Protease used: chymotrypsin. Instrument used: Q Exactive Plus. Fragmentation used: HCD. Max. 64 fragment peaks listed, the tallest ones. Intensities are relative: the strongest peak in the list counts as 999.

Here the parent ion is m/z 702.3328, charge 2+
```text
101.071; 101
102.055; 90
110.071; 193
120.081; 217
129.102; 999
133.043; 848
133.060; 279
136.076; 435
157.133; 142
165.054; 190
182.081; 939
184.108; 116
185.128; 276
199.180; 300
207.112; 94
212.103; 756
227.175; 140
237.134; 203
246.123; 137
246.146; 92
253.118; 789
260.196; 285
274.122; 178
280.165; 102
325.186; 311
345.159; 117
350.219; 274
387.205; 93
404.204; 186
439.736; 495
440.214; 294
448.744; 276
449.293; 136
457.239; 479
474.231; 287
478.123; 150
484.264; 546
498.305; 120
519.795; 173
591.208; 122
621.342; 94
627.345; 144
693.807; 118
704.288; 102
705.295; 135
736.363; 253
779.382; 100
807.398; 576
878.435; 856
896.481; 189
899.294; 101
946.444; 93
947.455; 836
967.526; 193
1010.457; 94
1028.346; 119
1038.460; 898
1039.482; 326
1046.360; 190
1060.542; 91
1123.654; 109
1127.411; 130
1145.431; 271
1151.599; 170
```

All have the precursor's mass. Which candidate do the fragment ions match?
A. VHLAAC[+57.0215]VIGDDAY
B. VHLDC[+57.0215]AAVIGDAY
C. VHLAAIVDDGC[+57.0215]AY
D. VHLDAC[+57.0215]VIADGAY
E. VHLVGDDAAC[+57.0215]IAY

VHLVGDDAAC[+57.0215]IAY, option E. For the b and y ions, the match counts are 4 for A, 5 for B, 4 for C, 4 for D and 10 for E.

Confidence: 0.99
What each peak is: 110.071: immonium H; 133.043: immonium C(cam); 136.076: immonium Y; 182.081: y(1); 237.134: b(2); 253.118: y(2); 345.159: internal-AC[+57.0215]I; 350.219: b(3); 404.204: b(8)(2+); 621.342: b(6); 736.363: b(7); 807.398: b(8); 878.435: b(9); 1038.460: b(10)